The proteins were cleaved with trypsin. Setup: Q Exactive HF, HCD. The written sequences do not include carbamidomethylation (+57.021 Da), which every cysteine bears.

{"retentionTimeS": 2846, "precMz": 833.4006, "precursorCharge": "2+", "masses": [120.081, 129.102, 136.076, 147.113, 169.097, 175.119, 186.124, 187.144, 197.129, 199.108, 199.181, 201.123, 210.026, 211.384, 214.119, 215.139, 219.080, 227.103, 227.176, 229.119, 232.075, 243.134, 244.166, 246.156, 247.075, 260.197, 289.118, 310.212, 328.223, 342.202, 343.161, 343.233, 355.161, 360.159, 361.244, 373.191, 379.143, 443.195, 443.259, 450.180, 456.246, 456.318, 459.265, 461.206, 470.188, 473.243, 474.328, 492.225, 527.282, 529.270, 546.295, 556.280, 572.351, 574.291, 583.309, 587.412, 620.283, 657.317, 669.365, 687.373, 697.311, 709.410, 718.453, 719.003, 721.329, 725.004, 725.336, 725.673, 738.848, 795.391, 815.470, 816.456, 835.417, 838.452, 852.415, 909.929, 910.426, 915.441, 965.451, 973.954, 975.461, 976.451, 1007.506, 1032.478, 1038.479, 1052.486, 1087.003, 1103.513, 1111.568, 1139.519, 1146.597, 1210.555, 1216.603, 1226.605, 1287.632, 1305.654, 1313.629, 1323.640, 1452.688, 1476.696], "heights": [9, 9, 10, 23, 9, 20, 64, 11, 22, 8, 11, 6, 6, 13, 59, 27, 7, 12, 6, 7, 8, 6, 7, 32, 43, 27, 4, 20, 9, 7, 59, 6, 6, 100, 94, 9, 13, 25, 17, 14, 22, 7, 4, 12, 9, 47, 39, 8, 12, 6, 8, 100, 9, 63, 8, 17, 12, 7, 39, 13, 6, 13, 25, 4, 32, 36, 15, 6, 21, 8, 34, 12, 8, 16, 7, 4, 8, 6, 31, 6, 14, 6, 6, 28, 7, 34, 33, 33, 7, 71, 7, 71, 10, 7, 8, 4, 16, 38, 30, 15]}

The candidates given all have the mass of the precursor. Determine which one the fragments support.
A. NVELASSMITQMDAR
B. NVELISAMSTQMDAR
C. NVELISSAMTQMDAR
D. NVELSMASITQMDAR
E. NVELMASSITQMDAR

A, namely NVELASSMITQMDAR.

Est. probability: 99%
Explained peaks:
y1	175.119
a2	186.124
b2	214.119
y2	246.156
internal VEL	342.202
b3	343.161
b4	456.246
y4	492.225
b5	527.282
y5	620.283
y6	721.329
y8	965.451
y9	1052.486
y10	1139.519
y11	1210.555
y12	1323.640
y13	1452.688